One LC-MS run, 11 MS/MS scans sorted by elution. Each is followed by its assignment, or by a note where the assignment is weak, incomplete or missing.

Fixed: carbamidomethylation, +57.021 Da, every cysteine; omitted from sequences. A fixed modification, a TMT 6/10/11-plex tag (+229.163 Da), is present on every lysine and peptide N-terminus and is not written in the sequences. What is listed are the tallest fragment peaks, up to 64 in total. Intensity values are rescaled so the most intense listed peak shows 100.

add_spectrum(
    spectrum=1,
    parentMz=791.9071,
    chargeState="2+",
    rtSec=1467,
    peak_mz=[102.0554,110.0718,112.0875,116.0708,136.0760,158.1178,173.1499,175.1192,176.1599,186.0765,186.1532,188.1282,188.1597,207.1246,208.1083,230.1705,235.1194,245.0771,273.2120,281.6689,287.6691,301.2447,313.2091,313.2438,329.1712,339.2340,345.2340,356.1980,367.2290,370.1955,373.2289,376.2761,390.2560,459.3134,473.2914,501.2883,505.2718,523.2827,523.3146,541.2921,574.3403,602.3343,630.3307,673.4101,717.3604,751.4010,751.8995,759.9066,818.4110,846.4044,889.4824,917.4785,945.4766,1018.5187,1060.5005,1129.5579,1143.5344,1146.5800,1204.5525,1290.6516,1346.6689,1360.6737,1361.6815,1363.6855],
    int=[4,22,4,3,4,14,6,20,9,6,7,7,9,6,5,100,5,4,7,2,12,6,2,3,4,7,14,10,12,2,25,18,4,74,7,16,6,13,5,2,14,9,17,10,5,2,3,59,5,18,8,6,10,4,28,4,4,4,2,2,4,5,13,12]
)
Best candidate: E(+14.02)QESEVDM(+15.99)K - 90%
Chemical formula: C60[13C]8H113N13[15N]2O25S; Matched intensity: 63%; Residues whose order the peaks leave open: none
Fragment matches:
immonium E: 102.0554
intact tag: 230.1705
a1: 345.2340
b1: 373.2289
y1: 376.2761
y2-64: 459.3134
a2: 473.2914
b2: 501.2883
y2: 523.3146
y3-64: 574.3403
a3: 602.3343
b3: 630.3307
y4-64: 673.4101
b4: 717.3604
parent-64^2: 759.9066
a5: 818.4110
b5: 846.4044
y6-64: 889.4824
a6: 917.4785
b6: 945.4766
b7: 1060.5005
b8-64: 1143.5344
y8-64: 1146.5800

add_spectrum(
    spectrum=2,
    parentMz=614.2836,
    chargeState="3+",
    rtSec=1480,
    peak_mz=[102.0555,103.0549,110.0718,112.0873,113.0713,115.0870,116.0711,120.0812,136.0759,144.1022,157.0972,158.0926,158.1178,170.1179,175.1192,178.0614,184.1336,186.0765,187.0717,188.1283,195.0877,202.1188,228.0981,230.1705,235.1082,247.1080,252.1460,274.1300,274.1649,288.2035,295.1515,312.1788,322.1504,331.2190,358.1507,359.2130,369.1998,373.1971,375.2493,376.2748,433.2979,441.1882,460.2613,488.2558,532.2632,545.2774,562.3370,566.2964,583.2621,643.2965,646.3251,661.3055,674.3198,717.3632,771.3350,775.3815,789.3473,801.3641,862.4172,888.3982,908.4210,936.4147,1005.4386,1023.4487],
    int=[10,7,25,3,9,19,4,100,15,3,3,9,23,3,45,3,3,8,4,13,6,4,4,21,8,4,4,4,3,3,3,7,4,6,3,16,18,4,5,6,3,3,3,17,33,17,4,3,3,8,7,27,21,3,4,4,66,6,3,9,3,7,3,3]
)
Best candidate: EEGEDFSREYGHR as its M+1 isotope - 90%
Chemical formula: C75[13C]4H115N22[15N]O28; Matched intensity: 75%; Residues whose order the peaks leave open: none
Fragment matches:
immonium E: 102.0555
immonium H: 110.0718
immonium R-17: 112.0873
immonium F: 120.0812
immonium Y: 136.0759
y1-17: 158.0926
y1: 175.1192
internal EG: 187.0717
internal GH: 195.0877
intact tag: 230.1705
internal FS: 235.1082
y2-17: 295.1515
y2: 312.1788
y5-18^2: 322.1504
a1: 331.2190
internal YGH: 358.1507
b1: 359.2130
y3: 369.1998
a2: 460.2613
b2: 488.2558
y4: 532.2632
b3: 545.2774
y5-18: 643.2965
a4: 646.3251
y5: 661.3055
b4: 674.3198
b5-18: 771.3350
b5: 789.3473
a6: 908.4210
b6: 936.4147
b7-18: 1005.4386
b7: 1023.4487

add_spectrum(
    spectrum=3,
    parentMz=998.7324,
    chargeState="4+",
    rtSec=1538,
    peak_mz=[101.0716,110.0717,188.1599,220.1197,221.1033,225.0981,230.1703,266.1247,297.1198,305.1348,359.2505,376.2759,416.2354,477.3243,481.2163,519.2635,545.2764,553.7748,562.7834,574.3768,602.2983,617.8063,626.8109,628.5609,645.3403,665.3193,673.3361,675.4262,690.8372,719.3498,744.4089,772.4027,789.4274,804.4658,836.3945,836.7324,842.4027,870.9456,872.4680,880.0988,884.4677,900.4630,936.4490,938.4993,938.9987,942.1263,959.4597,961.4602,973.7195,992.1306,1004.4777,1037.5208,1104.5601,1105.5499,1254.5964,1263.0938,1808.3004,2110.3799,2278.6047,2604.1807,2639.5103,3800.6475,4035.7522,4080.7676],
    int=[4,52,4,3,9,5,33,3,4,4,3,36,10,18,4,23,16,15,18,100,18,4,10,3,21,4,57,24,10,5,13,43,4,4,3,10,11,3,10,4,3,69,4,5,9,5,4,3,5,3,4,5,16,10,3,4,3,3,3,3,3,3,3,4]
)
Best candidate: GEEGAVQHSQQGQENQDKDIADGCM(+15.99)ETPTK as its M+1 isotope - 70%; else GEEGAVQHSQQGQEN(+0.98)QDKDIADGCM(+15.99)ETPTK - 20%; else GEEGAVQHSQQGQENQ(+0.98)DKDIADGCM(+15.99)ETPTK - 5%
A deamidated peptide is hard to tell from a heavier isotope of the unmodified one.
Fragment matches (top candidate):
immonium Q: 101.0716
immonium H: 110.0717
internal HS: 225.0981
intact tag: 230.1703
internal QH: 266.1247
y1-17: 359.2505
y1: 376.2759
b2: 416.2354
y2: 477.3243
internal QHSQ: 481.2163
b8^2: 519.2635
b3: 545.2764
b9-18^2: 553.7748
b9^2: 562.7834
y3: 574.3768
b4: 602.2983
b10-18^2: 617.8063
b10^2: 626.8109
a5: 645.3403
b5: 673.3361
y4: 675.4262
b11^2: 690.8372
b12^2: 719.3498
a6: 744.4089
b6: 772.4027
y5: 804.4658
a7: 872.4680
b7: 900.4630
b8: 1037.5208
y8-64: 1104.5601

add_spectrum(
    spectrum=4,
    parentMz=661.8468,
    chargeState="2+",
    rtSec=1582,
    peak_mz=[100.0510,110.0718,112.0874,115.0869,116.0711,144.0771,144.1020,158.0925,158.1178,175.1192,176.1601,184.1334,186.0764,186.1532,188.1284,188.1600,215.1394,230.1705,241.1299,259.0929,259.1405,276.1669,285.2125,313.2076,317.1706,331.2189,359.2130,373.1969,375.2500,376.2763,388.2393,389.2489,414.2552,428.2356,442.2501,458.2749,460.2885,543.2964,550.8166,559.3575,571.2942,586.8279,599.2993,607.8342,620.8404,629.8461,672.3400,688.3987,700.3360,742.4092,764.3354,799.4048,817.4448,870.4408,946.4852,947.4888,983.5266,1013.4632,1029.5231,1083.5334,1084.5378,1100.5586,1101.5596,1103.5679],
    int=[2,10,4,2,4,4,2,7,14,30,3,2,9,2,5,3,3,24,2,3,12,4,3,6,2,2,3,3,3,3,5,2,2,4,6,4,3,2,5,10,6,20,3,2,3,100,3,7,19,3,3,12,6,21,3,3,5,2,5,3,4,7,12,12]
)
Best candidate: M(+15.99)EEEVAITR - 99%
Chemical formula: C52[13C]4H96N13[15N]O20S; Matched intensity: 61%; Residues whose order the peaks leave open: none
Fragment matches:
immonium R-17: 112.0874
y1-17: 158.0925
y1: 175.1192
intact tag: 230.1705
y2-17: 259.1405
y2: 276.1669
y3: 389.2489
b2-64: 442.2501
y4: 460.2885
y5: 559.3575
b3-64: 571.2942
parent-64^2: 629.8461
y6: 688.3987
b4-64: 700.3360
b4: 764.3354
b5-64: 799.4048
y7: 817.4448
b6-64: 870.4408
y8: 946.4852
y8 isotope: 947.4888
b7-64: 983.5266
b7-18: 1029.5231

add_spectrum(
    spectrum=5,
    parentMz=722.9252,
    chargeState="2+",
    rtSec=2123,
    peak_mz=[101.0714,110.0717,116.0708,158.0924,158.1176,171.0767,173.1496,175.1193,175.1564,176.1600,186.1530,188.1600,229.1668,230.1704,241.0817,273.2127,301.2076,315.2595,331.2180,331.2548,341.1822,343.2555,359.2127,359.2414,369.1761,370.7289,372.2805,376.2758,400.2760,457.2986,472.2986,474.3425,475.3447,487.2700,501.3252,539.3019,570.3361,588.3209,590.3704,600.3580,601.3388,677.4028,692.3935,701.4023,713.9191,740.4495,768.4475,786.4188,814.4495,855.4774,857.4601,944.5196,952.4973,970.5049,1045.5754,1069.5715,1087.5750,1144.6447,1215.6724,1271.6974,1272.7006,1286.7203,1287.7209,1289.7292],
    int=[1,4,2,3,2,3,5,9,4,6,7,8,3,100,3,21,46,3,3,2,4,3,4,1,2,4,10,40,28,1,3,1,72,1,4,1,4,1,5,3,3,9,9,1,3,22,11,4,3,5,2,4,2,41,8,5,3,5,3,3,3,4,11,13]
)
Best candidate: AVTD(-18.01)AVSDVK - 85%; else anything else - 15%
Chemical formula: C58[13C]8H111N13[15N]2O20; Matched intensity: 73%; Residues whose order the peaks leave open: D4-V6
Fragment matches:
intact tag: 230.1704
a1: 273.2127
b1: 301.2076
internal VTD(-18.01)A: 369.1761
a2: 372.2805
y1: 376.2758
b2: 400.2760
y2: 475.3447
b3: 501.3252
y3: 590.3704
y4: 677.4028
parent-18^2: 713.9191
a6: 740.4495
b6: 768.4475
b7: 855.4774
y7: 944.5196
b8-18: 952.4973
b8: 970.5049
y8: 1045.5754
b9: 1069.5715
y9: 1144.6447

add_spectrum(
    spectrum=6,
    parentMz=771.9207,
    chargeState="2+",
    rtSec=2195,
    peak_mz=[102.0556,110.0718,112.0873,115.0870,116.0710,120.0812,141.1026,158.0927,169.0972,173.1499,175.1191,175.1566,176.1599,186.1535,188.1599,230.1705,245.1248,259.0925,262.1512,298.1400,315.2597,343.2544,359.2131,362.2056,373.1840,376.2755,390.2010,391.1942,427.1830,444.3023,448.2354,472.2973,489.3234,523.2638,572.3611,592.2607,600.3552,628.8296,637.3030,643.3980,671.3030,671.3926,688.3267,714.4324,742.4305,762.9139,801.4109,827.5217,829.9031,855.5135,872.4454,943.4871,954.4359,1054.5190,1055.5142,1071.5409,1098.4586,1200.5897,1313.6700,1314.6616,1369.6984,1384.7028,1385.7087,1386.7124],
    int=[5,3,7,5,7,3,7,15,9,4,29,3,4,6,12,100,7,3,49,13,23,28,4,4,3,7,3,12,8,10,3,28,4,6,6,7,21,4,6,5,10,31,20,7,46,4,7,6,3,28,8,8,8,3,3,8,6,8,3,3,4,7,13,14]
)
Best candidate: IEQAMDLVK with a calcium ion in place of two protons (+37.947 Da); the site is not settled - 90%
Fragment matches:
immonium E: 102.0556
intact tag: 230.1705
a1: 315.2597
b1: 343.2544
y1: 376.2755
a2: 444.3023
b2: 472.2973
a3: 572.3611
b3: 600.3552
a4: 643.3980
b4: 671.3926
parent-18^2: 762.9139
y5: 872.4454
y6: 943.4871
y7-17: 1054.5190
y7-17 isotope: 1055.5142
y7: 1071.5409
y8: 1200.5897

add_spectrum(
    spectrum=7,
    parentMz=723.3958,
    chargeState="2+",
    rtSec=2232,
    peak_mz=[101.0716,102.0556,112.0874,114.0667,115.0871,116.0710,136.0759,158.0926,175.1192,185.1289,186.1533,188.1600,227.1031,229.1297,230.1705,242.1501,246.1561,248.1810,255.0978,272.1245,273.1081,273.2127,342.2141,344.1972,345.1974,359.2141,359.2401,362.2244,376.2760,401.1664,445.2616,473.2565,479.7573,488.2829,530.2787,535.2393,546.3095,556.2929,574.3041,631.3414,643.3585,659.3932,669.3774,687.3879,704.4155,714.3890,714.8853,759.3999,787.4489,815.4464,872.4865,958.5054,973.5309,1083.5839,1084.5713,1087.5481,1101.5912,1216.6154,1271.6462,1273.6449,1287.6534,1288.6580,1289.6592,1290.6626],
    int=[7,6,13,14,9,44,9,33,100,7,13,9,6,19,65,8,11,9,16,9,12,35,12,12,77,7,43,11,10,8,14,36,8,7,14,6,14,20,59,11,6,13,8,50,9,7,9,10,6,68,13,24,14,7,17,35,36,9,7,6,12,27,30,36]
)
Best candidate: DQTLQE(+14.02)ELAR - 90%
Chemical formula: C58[13C]4H105N16[15N]O22; Matched intensity: 72%; Residues whose order the peaks leave open: none
Fragment matches:
immonium Q: 101.0716
immonium E: 102.0556
immonium R-17: 112.0874
y1-17: 158.0926
y1: 175.1192
internal LA: 185.1289
y2-17: 229.1297
intact tag: 230.1705
internal LQ: 242.1501
y2: 246.1561
internal E(+14.02)E-18: 255.0978
internal QE(+14.02): 272.1245
internal E(+14.02)E: 273.1081
y3-17: 342.2141
b1: 345.1974
y3: 359.2401
internal QE(+14.02)E: 401.1664
a2: 445.2616
b2: 473.2565
y4: 488.2829
a3: 546.3095
b3-18: 556.2929
b3: 574.3041
y5: 631.3414
a4: 659.3932
b4-18: 669.3774
b4: 687.3879
parent-18^2: 714.3890
parent-17^2: 714.8853
y6: 759.3999
a5: 787.4489
b5: 815.4464
y7: 872.4865
b6: 958.5054
y8: 973.5309
y9-18: 1083.5839
y9-17: 1084.5713
b7: 1087.5481
y9: 1101.5912

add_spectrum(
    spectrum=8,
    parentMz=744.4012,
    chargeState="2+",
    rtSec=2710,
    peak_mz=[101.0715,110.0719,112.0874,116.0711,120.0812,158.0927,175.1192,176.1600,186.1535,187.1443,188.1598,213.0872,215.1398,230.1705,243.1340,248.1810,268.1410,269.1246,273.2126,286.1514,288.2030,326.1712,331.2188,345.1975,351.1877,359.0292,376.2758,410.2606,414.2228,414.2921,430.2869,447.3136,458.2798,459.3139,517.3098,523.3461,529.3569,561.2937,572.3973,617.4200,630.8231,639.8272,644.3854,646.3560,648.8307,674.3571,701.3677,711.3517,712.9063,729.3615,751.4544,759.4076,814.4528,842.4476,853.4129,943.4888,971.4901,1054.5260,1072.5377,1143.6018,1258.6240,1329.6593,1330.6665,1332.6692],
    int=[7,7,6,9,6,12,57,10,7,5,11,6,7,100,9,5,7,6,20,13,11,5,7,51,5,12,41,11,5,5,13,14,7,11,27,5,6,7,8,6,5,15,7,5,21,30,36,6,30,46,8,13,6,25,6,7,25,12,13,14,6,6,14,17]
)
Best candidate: DSD(-18.01)SILETLQR - 40%; else DS(-18.01)DSILETLQR - 40%; else DSDS(-18.01)ILETLQR - 10%
The site of the modification is ambiguous.
Fragment matches (top candidate):
immonium Q: 101.0715
immonium R-17: 112.0874
y1-17: 158.0927
y1: 175.1192
intact tag: 230.1705
y2-17: 286.1514
b1: 345.1975
b2-18: 414.2228
y4: 517.3098
y5: 646.3560
a5: 701.3677
b5-18: 711.3517
b5: 729.3615
a6: 814.4528
b6: 842.4476
a7: 943.4888
b7: 971.4901
b8-18: 1054.5260
b8: 1072.5377
y10: 1143.6018

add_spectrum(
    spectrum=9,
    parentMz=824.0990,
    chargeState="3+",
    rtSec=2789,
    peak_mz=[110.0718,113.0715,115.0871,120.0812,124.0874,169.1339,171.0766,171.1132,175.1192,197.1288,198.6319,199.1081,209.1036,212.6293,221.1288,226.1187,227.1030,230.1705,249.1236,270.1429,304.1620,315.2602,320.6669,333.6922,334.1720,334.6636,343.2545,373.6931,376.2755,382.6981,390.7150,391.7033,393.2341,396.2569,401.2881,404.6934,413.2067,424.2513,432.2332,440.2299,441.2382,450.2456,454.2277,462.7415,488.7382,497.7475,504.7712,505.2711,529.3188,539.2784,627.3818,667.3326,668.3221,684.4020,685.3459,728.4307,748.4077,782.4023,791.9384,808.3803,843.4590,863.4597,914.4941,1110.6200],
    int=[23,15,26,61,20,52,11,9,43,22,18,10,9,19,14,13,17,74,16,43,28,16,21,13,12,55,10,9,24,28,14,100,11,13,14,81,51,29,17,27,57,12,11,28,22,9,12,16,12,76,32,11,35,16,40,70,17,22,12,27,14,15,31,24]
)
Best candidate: GHDERVSTFTPVADTPELLR as its M+1 isotope - 90%
Chemical formula: C105[13C]4H174N29[15N]O35; Matched intensity: 42%; Residues whose order the peaks leave open: G1-H2, R5-T10, P11-V12, P16-E17
Fragment matches:
immonium H: 110.0718
immonium F: 120.0812
y1: 175.1192
b2^2: 212.6293
intact tag: 230.1705
b3^2: 270.1429
b4^2: 334.6636
a2: 396.2569
y3: 401.2881
b2: 424.2513
internal TPEL: 441.2382
b3: 539.2784
y5: 627.3818
b4: 668.3221
y6: 728.4307
y7: 843.4590
y8: 914.4941
y10: 1110.6200

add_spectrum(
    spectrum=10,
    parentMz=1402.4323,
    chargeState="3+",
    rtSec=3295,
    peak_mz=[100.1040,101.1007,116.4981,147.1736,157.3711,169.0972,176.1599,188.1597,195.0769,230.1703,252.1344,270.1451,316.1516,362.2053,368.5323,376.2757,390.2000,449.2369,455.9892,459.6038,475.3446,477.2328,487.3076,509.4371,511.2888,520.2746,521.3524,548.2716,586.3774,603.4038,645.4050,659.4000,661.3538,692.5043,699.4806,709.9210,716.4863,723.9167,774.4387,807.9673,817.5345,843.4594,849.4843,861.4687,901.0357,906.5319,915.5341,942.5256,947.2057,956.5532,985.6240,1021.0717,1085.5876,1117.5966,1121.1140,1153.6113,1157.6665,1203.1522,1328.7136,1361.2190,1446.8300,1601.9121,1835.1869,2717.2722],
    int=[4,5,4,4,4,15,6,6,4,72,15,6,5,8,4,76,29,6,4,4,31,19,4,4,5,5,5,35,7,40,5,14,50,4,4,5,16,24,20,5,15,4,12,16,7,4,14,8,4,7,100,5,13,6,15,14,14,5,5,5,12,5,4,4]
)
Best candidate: CSALLSVKEPATIM(+15.99)EEAVSIDVTQGDPATLQVK as its M+1 isotope - 98%
Chemical formula: C174[13C]12H314N41[15N]3O60S2; Matched intensity: 79%; Residues whose order the peaks leave open: V7-K8, P10-A11, T12-E16, A17-Q24, G25-D26, P27-A28
Fragment matches:
internal PA: 169.0972
intact tag: 230.1703
internal PAT-18: 252.1344
internal PAT: 270.1451
internal SID: 316.1516
a1: 362.2053
y1: 376.2757
b1: 390.2000
a2: 449.2369
y2: 475.3446
b2: 477.2328
internal KE: 487.3076
internal PATLQ: 511.2888
a3: 520.2746
b3: 548.2716
y3-17: 586.3774
y3: 603.4038
b8^2: 659.4000
b4: 661.3538
y4: 716.4863
b9^2: 723.9167
b5: 774.4387
b11^2: 807.9673
y5: 817.5345
b6-18: 843.4594
b12-18^2: 849.4843
b6: 861.4687
b7-18: 942.5256
y7: 985.6240
b16^2: 1117.5966
y9: 1157.6665
b9: 1446.8300

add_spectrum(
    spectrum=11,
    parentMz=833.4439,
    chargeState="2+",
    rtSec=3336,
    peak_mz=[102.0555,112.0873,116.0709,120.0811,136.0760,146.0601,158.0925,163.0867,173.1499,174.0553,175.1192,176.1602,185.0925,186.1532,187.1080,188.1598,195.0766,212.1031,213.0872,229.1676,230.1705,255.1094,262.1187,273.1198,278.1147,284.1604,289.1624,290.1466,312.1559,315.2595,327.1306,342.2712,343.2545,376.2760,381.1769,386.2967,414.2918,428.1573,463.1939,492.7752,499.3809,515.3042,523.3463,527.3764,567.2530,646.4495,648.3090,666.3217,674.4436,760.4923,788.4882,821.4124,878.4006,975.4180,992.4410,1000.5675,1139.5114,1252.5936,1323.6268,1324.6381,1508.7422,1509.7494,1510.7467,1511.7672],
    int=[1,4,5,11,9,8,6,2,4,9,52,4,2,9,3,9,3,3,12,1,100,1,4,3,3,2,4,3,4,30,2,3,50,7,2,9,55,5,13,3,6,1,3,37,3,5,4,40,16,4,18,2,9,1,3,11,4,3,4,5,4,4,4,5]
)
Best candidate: LALFNPDVSW(+3.99)DR - 90%
Chemical formula: C73[13C]4H117N18[15N]O22; Matched intensity: 82%; Residues whose order the peaks leave open: P6-D7, S9-W10
Fragment matches:
immonium R-17: 112.0873
immonium F: 120.0811
y1-17: 158.0925
y1: 175.1192
internal PD-28: 185.0925
internal VS: 187.1080
internal NP: 212.1031
internal PD: 213.0872
intact tag: 230.1705
internal FN: 262.1187
y2-17: 273.1198
internal SW(+3.99): 278.1147
y2: 290.1466
internal PDV: 312.1559
a1: 315.2595
internal NPD: 327.1306
b1: 343.2545
a2: 386.2967
b2: 414.2918
y3-17: 463.1939
a3: 499.3809
b3: 527.3764
y4: 567.2530
a4: 646.4495
y5-18: 648.3090
y5: 666.3217
b4: 674.4436
a5: 760.4923
b5: 788.4882
y7: 878.4006
y8-17: 975.4180
y8: 992.4410
b7: 1000.5675
y9: 1139.5114
y10: 1252.5936
y11: 1323.6268
y11 isotope: 1324.6381

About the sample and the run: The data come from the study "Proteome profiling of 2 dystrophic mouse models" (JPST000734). The sample derives from Mus musculus. Digested with trypsin. Run on Q Exactive, fragmented with HCD.